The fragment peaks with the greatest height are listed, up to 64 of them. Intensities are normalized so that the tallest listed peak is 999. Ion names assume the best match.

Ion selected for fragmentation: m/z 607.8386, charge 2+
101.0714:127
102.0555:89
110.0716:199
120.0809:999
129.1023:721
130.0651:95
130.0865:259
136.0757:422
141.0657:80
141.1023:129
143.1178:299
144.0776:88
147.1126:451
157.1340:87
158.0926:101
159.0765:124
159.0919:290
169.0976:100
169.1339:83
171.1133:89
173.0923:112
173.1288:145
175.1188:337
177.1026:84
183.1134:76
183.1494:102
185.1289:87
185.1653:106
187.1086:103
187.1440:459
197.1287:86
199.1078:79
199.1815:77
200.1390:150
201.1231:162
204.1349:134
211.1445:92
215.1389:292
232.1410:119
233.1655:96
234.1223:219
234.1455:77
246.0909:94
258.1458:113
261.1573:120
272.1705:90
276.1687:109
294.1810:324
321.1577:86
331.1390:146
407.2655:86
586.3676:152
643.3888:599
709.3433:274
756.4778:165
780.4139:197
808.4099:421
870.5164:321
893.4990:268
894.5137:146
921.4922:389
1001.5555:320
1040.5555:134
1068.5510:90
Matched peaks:
y1 147.1126
y2 294.1810
y3 407.2655
b6 709.3433
b7 808.4099
b8 921.4922
y1-18 129.1023
y1-17 130.0865
y2-18 276.1687
a7 780.4139
a8 893.4990
imm. F 120.0809
Suggested sequence: (+57.02)-SRGFGFVLFK - 25%

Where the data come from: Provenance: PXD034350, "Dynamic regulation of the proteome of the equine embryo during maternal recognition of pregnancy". Derived from Equus caballus. Sample details: material: embryo (conceptus). The digest was prepared with trypsin. Acquisition details: instrument Q Exactive HF, fragmentation HCD.